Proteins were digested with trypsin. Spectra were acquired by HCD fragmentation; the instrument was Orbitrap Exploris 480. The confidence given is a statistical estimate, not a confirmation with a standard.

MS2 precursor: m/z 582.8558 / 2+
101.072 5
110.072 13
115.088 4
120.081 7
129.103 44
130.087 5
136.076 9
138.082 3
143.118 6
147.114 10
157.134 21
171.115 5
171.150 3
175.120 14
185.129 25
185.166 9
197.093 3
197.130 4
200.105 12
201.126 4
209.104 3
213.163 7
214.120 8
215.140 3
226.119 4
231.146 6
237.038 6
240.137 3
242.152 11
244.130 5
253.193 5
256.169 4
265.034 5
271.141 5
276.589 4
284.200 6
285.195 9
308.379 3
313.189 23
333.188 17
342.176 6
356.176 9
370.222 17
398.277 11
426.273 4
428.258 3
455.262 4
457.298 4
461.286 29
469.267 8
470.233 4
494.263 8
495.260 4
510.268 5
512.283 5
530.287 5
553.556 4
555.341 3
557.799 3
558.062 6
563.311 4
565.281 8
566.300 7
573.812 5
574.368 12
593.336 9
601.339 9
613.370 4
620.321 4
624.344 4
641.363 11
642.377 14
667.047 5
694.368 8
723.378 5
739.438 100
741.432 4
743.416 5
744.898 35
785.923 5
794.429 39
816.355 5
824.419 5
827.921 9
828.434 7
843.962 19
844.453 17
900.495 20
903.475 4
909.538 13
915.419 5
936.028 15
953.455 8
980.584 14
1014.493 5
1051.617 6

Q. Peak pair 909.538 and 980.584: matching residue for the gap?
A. The residue matching the gap of 71.046 is alanine (A), residue mass 71.037.

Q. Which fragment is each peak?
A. 147.114: y1 +K; 642.377: y6; 739.438: y7 +P; 370.222: y7^2; 909.538: y9 +GL; 980.584: y10 +A; 1051.617: y11 +A; 185.129: b2 +LA; 256.169: b3 +A; 313.189: b4 +G; 426.273: b5 +L; 129.103: y1-H2O; 130.087: y1-NH3; 398.277: y4-H2O; 157.134: a2; 285.195: a4; 200.105: internal-AAG; 242.152: internal-AGL; 494.263: internal-PPEAV; 593.336: internal-PPEAVV

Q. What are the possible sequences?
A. LAAGLPPEAVVK
Probability correct: 0.99
Other contenders: none found

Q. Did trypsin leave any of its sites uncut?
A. Missed sites: 0.

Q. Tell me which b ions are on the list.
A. b2, b3, b4 and b5.

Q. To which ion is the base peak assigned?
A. Ion: y7. m/z: 739.438. Corresponds to the last 7 residues (PPEAVVK), charge 1+.